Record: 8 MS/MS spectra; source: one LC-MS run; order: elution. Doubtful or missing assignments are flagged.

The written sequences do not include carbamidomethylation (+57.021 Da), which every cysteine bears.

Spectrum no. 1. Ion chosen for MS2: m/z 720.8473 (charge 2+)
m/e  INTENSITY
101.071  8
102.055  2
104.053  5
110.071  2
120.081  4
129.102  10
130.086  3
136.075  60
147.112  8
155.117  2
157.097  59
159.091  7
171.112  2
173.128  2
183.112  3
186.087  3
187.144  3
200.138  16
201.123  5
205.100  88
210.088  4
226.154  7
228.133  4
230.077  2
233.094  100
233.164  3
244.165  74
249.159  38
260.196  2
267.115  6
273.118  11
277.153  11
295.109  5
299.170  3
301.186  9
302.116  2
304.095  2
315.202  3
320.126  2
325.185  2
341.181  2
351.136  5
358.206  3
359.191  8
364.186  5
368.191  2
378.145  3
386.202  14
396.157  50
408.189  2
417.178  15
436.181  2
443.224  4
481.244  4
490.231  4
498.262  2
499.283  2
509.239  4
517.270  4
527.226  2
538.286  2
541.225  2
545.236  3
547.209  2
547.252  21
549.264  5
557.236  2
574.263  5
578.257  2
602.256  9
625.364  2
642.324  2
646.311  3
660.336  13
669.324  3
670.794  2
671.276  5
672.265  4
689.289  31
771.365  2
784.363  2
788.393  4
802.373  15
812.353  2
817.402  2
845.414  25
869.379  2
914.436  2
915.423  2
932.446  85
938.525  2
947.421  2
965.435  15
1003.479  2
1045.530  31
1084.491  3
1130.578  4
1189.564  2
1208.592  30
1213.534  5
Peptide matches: {"TMYISGQLGMDPK": 0.99}
Annotated peaks: 147.112 y1; 244.165 y2; 359.191 y3; 490.231 y4; 547.252 y5; 660.336 y6; 788.393 y7; 845.414 y8; 932.446 y9; 1045.530 y10; 1208.592 y11; 233.094 b2; 396.157 b3; 509.239 b4; 129.102 y1-H2O; 130.086 y1-NH3; 226.154 y2-H2O; 341.181 y3-H2O; 642.324 y6-H2O; 771.365 y7-NH3; 914.436 y9-H2O; 915.423 y9-NH3; 378.145 b3-H2O; 578.257 b5-H2O; 205.100 a2; 481.244 a4; 171.112 LG internal; 173.128 IS-CO internal; 183.112 IS-H2O internal; 186.087 GQ internal; 201.123 IS internal; 249.159 YI-CO internal; 267.115 MY-CO internal; 273.118 SGQ internal; 277.153 YI internal; 295.109 MY internal; 299.170 GQL internal; 304.095 GMD internal; 364.186 YIS internal; 386.202 ISGQ internal; 417.178 LGMD internal; 101.071 imm(Q); 104.053 imm(M); 136.075 imm(Y)

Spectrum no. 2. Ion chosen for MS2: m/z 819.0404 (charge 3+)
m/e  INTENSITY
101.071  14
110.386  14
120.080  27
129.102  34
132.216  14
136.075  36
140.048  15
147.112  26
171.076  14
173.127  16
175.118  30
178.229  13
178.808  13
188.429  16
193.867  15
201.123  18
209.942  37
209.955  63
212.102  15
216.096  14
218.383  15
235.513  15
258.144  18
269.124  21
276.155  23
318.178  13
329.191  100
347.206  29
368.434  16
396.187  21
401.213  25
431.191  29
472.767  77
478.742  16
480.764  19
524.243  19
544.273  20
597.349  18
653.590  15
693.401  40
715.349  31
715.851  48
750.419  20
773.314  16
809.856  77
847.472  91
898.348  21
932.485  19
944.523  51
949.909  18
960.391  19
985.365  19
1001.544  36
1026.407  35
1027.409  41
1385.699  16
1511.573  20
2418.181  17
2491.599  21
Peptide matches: {"GAPGPQGPCGM(+15.99)PGNCGPPGPPGLPGR": 0.75, "GAP(+15.99)GPQGPCGMPGNCGPPGPPGLPGR": 0.10}
Localization is not certain.
Annotated peaks for the leading candidate: 175.118 y1; 329.191 y3; 693.401 y7; 347.206 y7++; 750.419 y8; 847.472 y9; 944.523 y10; 472.767 y10++; 1001.544 y11; 715.349 y15++; 1026.407 b11; 1511.573 b16; 101.071 a2; 269.124 PGN internal; 715.851 y15++ M+1; 1027.409 b11 M+1

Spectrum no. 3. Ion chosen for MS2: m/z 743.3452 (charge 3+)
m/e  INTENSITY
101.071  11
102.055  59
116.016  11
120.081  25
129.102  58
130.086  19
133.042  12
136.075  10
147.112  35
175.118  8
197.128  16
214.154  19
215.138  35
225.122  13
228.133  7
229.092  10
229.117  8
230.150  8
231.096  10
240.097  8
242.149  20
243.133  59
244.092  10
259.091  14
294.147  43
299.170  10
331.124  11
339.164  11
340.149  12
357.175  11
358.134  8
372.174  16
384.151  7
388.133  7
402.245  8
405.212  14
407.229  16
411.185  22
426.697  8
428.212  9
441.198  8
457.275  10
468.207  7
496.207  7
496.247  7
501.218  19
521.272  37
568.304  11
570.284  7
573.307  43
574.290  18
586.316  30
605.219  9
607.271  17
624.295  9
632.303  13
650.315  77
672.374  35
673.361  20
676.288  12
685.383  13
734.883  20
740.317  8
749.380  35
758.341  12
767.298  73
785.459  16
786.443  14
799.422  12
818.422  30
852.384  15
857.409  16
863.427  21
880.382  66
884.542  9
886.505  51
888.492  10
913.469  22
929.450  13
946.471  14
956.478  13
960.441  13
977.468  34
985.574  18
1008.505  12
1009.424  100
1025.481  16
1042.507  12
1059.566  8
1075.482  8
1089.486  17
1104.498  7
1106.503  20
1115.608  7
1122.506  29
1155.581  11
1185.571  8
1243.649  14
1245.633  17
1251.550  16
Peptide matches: {"KFESDCIELENNVENLM(+15.99)K": 0.99}
Annotated peaks: 147.112 y1; 294.147 y2; 407.229 y3; 521.272 y4; 650.315 y5; 749.380 y6; 863.427 y7; 977.468 y8; 1106.503 y9; 405.212 b3; 607.271 b5; 767.298 b6; 384.151 b6++; 880.382 b7; 1009.424 b8; 1122.506 b9; 1251.550 b10; 740.317 b12++; 129.102 y1-H2O; 130.086 y1-NH3; 230.150 y2-CH4SO; 457.275 y4-CH4SO; 586.316 y5-CH4SO; 632.303 y5-H2O; 685.383 y6-CH4SO; 799.422 y7-CH4SO; 913.469 y8-CH4SO; 960.441 y8-NH3; 1042.507 y9-CH4SO; 1089.486 y9-NH3; 496.207 b8-H2O++; 1104.498 b9-H2O; 852.384 a7; 358.134 ENN internal; 372.174 ELE internal; 102.055 imm(E); 120.081 imm(F); 133.042 imm(C(cam))
Further peaks fit a co-eluting peptide: QLDALQGSLDAEVK [z=2] - 242.149 b2; 357.175 b3; 428.212 b4; 818.422 y8; 1059.566 y10; 1245.633 y12

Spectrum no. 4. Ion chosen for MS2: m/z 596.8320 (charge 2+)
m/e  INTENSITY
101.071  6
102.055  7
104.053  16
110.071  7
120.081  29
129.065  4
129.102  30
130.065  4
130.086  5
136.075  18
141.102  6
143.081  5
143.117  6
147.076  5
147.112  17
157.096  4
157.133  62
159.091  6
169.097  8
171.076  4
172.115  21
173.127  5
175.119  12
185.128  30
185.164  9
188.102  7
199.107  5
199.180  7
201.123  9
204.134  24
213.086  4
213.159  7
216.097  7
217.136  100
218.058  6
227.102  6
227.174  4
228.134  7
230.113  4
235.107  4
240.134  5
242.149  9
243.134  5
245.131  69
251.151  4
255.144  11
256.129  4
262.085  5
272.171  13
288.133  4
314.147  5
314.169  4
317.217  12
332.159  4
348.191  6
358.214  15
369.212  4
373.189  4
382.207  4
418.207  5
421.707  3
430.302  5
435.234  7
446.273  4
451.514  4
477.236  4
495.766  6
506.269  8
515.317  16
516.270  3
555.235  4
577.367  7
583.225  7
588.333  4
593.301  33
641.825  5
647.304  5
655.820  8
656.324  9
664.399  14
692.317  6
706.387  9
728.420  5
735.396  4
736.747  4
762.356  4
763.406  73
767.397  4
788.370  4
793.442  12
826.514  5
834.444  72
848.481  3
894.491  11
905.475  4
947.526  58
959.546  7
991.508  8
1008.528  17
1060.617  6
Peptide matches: {"ALNTESFLIGK": 0.99}
Annotated peaks: 147.112 y1; 204.134 y2; 317.217 y3; 430.302 y4; 577.367 y5; 664.399 y6; 793.442 y7; 894.491 y8; 1008.528 y9; 185.128 b2; 129.102 y1-H2O; 130.086 y1-NH3; 991.508 y9-NH3; 495.766 y9-H2O++; 382.207 b4-H2O; 157.133 a2; 348.191 SFL internal; 477.236 ESFL internal; 102.055 imm(E); 120.081 imm(F)
Further peaks fit a co-eluting peptide: MIIAGISAYPR [z=2] - 175.119 y1; 245.131 b2; 272.171 y2; 358.214 b3; 435.234 y3; 506.269 y4; 593.301 y5; 706.387 y6; 763.406 y7; 834.444 y8; 947.526 y9; 1060.617 y10

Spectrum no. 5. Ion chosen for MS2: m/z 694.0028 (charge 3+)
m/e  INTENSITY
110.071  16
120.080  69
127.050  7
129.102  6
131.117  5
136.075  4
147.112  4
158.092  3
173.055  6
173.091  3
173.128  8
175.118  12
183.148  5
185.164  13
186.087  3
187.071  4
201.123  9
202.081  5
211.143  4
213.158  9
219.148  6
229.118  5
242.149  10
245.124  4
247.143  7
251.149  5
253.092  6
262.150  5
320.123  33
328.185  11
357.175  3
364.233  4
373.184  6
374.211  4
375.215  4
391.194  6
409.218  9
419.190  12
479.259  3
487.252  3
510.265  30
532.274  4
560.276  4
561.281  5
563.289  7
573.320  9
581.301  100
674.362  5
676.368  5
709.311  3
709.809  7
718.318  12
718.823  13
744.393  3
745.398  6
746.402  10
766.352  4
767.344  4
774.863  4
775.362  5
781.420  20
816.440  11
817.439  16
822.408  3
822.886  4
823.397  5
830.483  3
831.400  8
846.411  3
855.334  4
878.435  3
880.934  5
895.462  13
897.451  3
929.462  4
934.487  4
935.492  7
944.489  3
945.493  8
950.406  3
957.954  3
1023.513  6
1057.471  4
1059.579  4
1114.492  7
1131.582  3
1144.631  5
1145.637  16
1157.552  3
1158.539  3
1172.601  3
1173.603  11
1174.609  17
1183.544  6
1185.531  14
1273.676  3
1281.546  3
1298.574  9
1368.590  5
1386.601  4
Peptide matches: {"GDFVILHDCGANSIATFSR": 0.99}
Annotated peaks: 175.118 y1; 262.150 y2; 409.218 y3; 510.265 y4; 581.301 y5; 781.420 y7; 895.462 y8; 1023.513 y10; 1183.544 y11; 1298.574 y12; 718.318 y13++; 774.863 y14++; 831.400 y15++; 880.934 y16++; 173.055 b2; 320.123 b3; 419.190 b4; 532.274 b5; 897.451 b8; 1057.471 b9; 1114.492 b10; 1185.531 b11; 1386.601 b13; 158.092 y1-NH3; 245.124 y2-NH3; 563.289 y5-H2O; 676.368 y6-H2O; 878.435 y8-NH3; 709.311 y13-H2O++; 709.809 y13-NH3++; 766.352 y14-NH3++; 822.886 y15-NH3++; 1368.590 b13-H2O; 391.194 a4; 173.091 AT internal; 173.128 SI-CO internal; 185.164 VI-CO internal; 186.087 AN internal; 201.123 SI internal; 202.081 NS internal; 213.158 VI internal; 219.148 FV-CO internal; 247.143 FV internal; 251.149 LH internal; 253.092 HD internal; 364.233 ILH internal; 479.259 ILHD internal; 110.071 imm(H); 120.080 imm(F); 718.823 y13++ M+1; 775.362 y14++ M+1

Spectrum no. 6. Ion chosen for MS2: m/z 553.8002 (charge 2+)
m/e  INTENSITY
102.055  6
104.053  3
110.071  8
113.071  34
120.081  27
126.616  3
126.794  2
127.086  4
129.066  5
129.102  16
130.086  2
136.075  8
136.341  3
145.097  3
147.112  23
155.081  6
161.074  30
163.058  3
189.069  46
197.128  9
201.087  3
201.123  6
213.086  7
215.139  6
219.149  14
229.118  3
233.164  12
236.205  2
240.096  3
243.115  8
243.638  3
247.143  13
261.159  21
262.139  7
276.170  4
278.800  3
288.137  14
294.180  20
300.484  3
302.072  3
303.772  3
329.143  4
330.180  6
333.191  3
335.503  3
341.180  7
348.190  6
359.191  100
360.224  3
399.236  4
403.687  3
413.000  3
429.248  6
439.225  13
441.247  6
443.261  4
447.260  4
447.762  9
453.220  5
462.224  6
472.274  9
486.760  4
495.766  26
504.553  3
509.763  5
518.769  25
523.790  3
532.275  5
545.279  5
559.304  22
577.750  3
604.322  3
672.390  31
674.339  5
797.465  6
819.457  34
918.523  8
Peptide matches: {"GMVFLSIPDK": 0.99}
Annotated peaks: 147.112 y1; 262.139 y2; 359.191 y3; 472.274 y4; 559.304 y5; 672.390 y6; 819.457 y7; 918.523 y8; 189.069 b2; 288.137 b3; 129.102 y1-H2O; 130.086 y1-NH3; 341.180 y3-H2O; 161.074 a2; 545.279 parent-NH3++; 201.123 LS internal; 213.086 PD internal; 219.149 VF-CO internal; 233.164 FL-CO internal; 247.143 VF internal; 261.159 FL internal; 330.180 FLS-H2O internal; 348.190 FLS internal; 360.224 VFL internal; 447.260 VFLS internal; 104.053 imm(M); 120.081 imm(F)

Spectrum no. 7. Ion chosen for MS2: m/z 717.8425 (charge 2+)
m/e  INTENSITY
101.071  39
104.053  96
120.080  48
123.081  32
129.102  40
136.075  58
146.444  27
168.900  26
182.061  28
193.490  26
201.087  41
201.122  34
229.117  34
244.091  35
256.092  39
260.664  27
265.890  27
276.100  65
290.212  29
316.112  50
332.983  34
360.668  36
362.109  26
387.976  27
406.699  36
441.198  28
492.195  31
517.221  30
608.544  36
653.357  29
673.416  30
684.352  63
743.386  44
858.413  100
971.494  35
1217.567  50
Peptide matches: {"TKGDDLLDLMDQA": 0.90}
Annotated peaks: 517.221 b5; 743.386 b7; 858.413 b8; 971.494 b9; 1217.567 b11; 201.087 y2-NH3; 316.112 y3-NH3; 101.071 imm(Q); 104.053 imm(M)

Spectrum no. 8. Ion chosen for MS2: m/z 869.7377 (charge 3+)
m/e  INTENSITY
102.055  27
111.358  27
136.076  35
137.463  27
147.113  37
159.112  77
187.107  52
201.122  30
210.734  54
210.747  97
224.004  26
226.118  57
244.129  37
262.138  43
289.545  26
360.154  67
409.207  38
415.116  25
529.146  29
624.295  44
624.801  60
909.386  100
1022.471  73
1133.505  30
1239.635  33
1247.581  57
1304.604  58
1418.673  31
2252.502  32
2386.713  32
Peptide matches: {"SVGNPFDVMVEQGPQIDQEQFDK": 0.90}
Annotated peaks: 147.113 y1; 262.138 y2; 409.207 y3; 909.386 y7; 1022.471 y8; 1247.581 y10; 624.295 y10++; 1304.604 y11; 187.107 b2; 244.129 b3; 1133.505 y9-NH3; 226.118 b3-H2O; 159.112 a2; 360.154 PFD internal; 102.055 imm(E); 624.801 y10++ M+1

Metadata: The analysed material came from Actinia fragacea. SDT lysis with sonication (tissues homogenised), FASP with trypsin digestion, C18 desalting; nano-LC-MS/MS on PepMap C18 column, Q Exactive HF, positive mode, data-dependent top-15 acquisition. Recorded for this sample: extract: SDT buffer protein extract, trypsin digest. Cleaved with trypsin. MS/MS acquired on Q Exactive HF.